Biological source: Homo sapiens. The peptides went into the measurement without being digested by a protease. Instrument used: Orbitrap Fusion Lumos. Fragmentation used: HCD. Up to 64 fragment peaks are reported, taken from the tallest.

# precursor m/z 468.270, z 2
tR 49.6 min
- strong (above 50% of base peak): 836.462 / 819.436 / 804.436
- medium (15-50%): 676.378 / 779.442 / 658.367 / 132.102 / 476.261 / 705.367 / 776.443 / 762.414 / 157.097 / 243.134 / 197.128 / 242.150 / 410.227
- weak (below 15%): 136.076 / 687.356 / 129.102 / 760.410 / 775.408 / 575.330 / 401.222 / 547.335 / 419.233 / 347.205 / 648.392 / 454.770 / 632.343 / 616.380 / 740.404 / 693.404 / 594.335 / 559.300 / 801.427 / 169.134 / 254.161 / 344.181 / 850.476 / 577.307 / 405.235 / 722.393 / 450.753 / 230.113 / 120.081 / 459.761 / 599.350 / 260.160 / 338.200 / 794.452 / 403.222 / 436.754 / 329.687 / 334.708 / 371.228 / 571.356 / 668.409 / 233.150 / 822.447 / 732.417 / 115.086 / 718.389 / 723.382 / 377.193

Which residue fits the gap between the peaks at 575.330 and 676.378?
gap=101.048; residue=threonine (T); residue mass=101.048

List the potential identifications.
* VGYRVTQI (high)

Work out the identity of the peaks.
129.102: a2
132.102: y1
136.076: imm(Y)
157.097: b2
230.113: internal TQ
242.150: y2-H2O
243.134: y2-NH3
260.160: y2
329.687: b6-H2O++
344.181: y3-NH3
377.193: internal GYR
459.761: p-NH3++
476.261: b4
547.335: a5
575.330: b5
599.350: y5-NH3
616.380: y5
658.367: b6-H2O
676.378: b6
762.414: y6-NH3
776.443: a7
779.442: y6
804.436: b7
819.436: y7-NH3
836.462: y7

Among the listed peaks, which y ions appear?
y1, y2, y5, y6 and y7.

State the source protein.
E3 ISG15--protein ligase HERC5 (HERC5, Q9UII4), residues 293 to 300.